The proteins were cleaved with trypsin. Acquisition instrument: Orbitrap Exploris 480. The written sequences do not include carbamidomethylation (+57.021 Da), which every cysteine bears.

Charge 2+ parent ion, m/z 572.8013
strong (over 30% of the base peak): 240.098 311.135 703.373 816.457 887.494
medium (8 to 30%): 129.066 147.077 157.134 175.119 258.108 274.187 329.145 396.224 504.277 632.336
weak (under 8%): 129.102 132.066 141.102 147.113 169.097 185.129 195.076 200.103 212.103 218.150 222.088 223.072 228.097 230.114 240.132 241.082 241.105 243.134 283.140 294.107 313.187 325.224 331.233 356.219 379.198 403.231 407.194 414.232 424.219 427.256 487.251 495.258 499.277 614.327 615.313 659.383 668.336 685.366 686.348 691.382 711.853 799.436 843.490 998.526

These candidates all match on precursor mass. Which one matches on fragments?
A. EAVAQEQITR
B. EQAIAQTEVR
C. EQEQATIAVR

Option B. Compare the matched b and y ions: 1 for A, 10 for B and 4 for C.

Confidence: 99%
Fragment assignments: 703.37 [y6]; 887.49 [y8]; 311.14 [b3-H2O]; 240.10 [b2-H2O]; 816.46 [y7]; 632.34 [y5]; 258.11 [b2]; 329.15 [b3]; 504.28 [y4]; 157.13 [internal-AI-CO]; 274.19 [y2]; 175.12 [y1]; 424.22 [b4-H2O]; 241.08 [b2-NH3]; 615.31 [y5-NH3]; 185.13 [internal-AI]; 614.33 [y5-H2O]; 403.23 [y3]; 686.35 [y6-NH3]; 200.10 [internal-QA]; 499.28 [y9-H2O 2+]; 998.53 [y9-NH3]; 685.37 [y6-H2O]; 495.26 [b5-H2O]; 230.11 [a2]; 414.23 [internal-IAQT]; 313.19 [internal-QAI]; 799.44 [y7-NH3]; 487.25 [y4-NH3]